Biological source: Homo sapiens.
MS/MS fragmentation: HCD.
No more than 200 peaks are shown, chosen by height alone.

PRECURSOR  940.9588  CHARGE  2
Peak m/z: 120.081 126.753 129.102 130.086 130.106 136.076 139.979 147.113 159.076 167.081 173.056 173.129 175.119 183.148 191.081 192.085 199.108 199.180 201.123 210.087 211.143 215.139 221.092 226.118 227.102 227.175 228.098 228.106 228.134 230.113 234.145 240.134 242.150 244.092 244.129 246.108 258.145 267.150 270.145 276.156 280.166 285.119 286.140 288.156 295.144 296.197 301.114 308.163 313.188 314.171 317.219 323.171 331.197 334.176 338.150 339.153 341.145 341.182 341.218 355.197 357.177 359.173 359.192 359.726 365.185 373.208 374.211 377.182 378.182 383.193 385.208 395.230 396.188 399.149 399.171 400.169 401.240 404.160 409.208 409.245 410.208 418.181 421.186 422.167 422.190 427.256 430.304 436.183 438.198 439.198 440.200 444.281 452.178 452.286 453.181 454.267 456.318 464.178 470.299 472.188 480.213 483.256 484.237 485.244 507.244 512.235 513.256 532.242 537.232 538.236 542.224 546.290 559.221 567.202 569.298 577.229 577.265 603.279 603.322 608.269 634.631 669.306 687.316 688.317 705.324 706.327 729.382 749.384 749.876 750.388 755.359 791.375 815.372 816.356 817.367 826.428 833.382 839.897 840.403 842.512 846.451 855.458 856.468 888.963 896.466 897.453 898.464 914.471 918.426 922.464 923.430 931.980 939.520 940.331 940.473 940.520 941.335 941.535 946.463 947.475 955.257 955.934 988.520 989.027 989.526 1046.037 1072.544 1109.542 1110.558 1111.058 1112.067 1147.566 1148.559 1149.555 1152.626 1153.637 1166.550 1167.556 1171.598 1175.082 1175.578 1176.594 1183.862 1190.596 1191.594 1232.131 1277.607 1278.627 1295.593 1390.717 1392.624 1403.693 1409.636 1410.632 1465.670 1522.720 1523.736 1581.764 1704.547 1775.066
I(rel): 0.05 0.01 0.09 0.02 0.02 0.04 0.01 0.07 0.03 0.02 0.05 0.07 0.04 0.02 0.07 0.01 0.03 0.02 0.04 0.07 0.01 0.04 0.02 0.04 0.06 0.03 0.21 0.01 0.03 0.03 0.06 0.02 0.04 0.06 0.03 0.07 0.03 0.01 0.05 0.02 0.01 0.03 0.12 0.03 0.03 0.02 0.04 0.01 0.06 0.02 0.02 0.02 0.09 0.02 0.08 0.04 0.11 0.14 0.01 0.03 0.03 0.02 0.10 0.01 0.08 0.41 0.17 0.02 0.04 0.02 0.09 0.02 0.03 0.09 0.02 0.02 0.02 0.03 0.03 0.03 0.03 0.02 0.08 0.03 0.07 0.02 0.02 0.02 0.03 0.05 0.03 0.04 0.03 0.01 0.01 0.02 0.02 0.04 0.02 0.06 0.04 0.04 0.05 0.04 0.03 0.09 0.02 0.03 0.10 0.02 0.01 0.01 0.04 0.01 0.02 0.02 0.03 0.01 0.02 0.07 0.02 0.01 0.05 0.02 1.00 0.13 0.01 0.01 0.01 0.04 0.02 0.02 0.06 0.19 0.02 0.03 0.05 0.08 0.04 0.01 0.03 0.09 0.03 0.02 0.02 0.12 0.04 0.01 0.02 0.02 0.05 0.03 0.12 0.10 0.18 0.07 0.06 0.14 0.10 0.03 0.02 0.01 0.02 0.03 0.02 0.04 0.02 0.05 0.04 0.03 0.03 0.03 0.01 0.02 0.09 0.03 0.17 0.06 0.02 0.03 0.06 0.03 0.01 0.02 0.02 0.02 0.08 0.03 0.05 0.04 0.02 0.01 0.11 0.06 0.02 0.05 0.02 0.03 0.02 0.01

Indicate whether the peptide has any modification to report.
None.

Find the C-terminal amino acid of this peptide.
Lysine, K.

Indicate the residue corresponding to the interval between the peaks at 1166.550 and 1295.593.
A difference of 129.043 is observed; it matches glutamate (E), residue mass 129.043.

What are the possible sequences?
{"ASSLLNEGYLQPAGDMSK": 0.99}

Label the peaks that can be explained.
147.113 is y1 +K | 234.145 is y2 +S | 365.185 is y3 +M | 480.213 is y4 +D | 537.232 is y5 +G | 608.269 is y6 +A | 705.324 is y7 +P | 833.382 is y8 +Q | 946.463 is y9 +L | 1166.550 is y11 +GY | 1295.593 is y12 +E | 1409.636 is y13 +N | 1522.720 is y14 +L | 159.076 is b2 +AS | 246.108 is b3 +S | 359.192 is b4 +L | 129.102 is y1-H2O | 130.086 is y1-NH3 | 687.316 is y7-H2O | 815.372 is y8-H2O | 816.356 is y8-NH3 | 228.098 is b3-H2O | 341.182 is b4-H2O | 454.267 is b5-H2O | 569.298 is b6-NH3 | 755.359 is b8-NH3 | 918.426 is b9-NH3 | 331.197 is a4 | 173.056 is internal GD | 173.129 is internal SL-CO | 199.180 is internal LL-CO | 201.123 is internal SL | 221.092 is internal GY | 226.118 is internal QP | 227.175 is internal LL | 228.134 is internal LN | 242.150 is internal LQ | 244.092 is internal NE | 270.145 is internal SSL-H2O | 288.156 is internal SSL | 301.114 is internal NEG | 334.176 is internal GYL | 341.145 is internal PAGD | 341.218 is internal LLN | 357.177 is internal LNE | 401.240 is internal SSLL | 464.178 is internal NEGY | 472.188 is internal PAGDM | 559.221 is internal PAGDMS | 136.076 is Y immonium | 130.106 is y1-H2O 13C | 538.236 is y5 13C | 688.317 is y7-H2O 13C | 706.327 is y7 13C | 817.367 is y8-NH3 13C | 947.475 is y9 13C | 1167.556 is y11 13C | 1410.632 is y13 13C | 1523.736 is y14 13C

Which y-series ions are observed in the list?
y1, y2, y3, y4, y5, y6, y7, y8, y9, y11, y12, y13 and y14.